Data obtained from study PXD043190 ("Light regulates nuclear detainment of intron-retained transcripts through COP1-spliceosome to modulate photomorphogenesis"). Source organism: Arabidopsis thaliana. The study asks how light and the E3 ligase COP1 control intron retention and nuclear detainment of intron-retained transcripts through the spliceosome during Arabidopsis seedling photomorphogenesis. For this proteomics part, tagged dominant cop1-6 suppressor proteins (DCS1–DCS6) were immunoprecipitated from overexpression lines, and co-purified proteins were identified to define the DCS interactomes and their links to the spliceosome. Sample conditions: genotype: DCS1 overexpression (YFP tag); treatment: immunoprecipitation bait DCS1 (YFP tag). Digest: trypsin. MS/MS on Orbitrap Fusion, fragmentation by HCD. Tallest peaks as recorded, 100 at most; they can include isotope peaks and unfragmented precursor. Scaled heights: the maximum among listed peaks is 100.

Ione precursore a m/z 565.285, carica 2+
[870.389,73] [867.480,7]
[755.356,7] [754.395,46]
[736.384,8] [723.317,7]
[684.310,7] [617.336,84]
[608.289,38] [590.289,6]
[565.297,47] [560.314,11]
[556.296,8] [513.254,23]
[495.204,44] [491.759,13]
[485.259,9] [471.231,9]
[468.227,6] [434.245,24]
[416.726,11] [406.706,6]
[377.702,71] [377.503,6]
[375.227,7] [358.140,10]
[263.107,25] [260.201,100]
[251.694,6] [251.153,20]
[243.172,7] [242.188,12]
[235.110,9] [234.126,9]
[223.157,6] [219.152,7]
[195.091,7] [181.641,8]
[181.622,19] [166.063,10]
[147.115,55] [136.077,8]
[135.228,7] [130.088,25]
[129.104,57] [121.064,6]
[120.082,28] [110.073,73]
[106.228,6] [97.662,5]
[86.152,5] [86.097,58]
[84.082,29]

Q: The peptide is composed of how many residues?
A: Residues: 11.

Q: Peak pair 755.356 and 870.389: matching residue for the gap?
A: The distance between the peaks is 115.033, which fits the residue mass of aspartate (D), 115.027.

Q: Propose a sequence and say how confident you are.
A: FDIHGGGADLK
ID confidence: 0.99
Other contenders: none close

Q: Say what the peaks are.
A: 147.115 (y1) | 260.201 (y2) | 375.227 (y3) | 560.314 (y6) | 617.336 (y7) | 754.395 (y8) | 377.702 (y8²⁺) | 867.480 (y9) | 434.245 (y9²⁺) | 491.759 (y10²⁺) | 263.107 (b2) | 513.254 (b4) | 755.356 (b8) | 870.389 (b9) | 129.104 (y1-H2O) | 130.088 (y1-NH3) | 242.188 (y2-H2O) | 243.172 (y2-NH3) | 736.384 (y8-H2O) | 235.110 (a2) | 485.259 (a4) | 565.297 (precursor²⁺) | 195.091 (int HG) | 223.157 (int IH-CO) | 251.153 (int IH) | 84.082 (immonium K-NH3) | 86.097 (immonium L/I) | 110.073 (immonium H) | 120.082 (immonium F)